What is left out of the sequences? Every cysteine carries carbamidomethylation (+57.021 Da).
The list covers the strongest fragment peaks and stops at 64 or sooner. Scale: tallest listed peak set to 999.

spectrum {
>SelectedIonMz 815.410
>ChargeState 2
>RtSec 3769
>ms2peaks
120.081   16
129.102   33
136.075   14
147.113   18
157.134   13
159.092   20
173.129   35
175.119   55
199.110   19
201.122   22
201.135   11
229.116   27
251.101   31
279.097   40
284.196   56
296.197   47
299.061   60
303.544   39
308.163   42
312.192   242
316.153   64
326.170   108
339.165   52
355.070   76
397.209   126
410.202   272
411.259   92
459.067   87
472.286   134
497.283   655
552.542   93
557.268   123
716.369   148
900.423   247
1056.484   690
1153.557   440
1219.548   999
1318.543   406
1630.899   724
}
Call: [+27.9949]-VALVYGQMNEPPGAR
Match confidence: unlikely
Annotation: 175.12: y(1) +R, 497.28: y(5), 1056.48: y(10), 1219.55: y(11) +Y, 716.37: y(13)^2+ +LV, 199.11: b(2) +[+27.9949]-VA, 312.19: b(3) +L, 411.26: b(4) +V, 284.20: a(3), 136.08: Imm-Y

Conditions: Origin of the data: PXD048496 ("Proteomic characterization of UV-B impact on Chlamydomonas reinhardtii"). In terms of species, the sample is from Chlamydomonas reinhardtii. Cleaved with trypsin. These spectra were measured on Q Exactive HF.